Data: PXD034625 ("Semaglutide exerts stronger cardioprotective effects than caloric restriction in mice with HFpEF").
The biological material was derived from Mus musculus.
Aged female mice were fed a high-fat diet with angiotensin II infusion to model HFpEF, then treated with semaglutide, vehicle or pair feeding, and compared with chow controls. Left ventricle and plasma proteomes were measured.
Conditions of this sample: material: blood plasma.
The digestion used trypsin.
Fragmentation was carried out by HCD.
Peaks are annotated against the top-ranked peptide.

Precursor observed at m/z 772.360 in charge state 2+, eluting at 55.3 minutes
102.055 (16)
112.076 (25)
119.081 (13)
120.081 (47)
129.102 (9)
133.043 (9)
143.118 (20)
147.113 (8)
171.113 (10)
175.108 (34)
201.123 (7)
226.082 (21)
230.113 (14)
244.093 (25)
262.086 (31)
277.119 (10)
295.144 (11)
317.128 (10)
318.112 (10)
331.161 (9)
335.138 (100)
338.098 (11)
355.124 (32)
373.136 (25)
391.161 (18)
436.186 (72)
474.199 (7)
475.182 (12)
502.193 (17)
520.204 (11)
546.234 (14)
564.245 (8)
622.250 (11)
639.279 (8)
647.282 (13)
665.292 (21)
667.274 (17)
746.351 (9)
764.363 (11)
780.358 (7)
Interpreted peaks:
m/z 175.108: y1
m/z 335.138: y2
m/z 436.186: y3
m/z 564.245: y4
m/z 665.292: y5
m/z 764.363: y6
m/z 244.093: b2
m/z 373.136: b3
m/z 520.204: b4
m/z 667.274: b5
m/z 780.358: b6
m/z 317.128: y2-H2O
m/z 318.112: y2-NH3
m/z 546.234: y4-H2O
m/z 647.282: y5-H2O
m/z 746.351: y6-H2O
m/z 226.082: b2-H2O
m/z 355.124: b3-H2O
m/z 502.193: b4-H2O
m/z 102.055: a1
m/z 639.279: a5
m/z 201.123: int(VT)
m/z 230.113: int(TQ)
m/z 262.086: int(TC(+57.02))
m/z 277.119: int(EF)
m/z 295.144: int(FF)
m/z 331.161: int(TQT)
m/z 391.161: int(NEF)
m/z 120.081: imm(F)
m/z 133.043: imm(C(cam))
Match: ENEFFIVTQTC(+57.02)K(+27.99)
Conf.: 90%
Modifications: carbamidomethylation on C11 and formylation on K12
Calculated monoisotopic mass: 1542.7024 Da
Backbone bonds with an ion: 10 of 11
From protein: Kininogen-1 (Kng1, O08677)
Location: 115-126
Observed mass: 1542.705 Da
Stretches of unproven order: E1-N2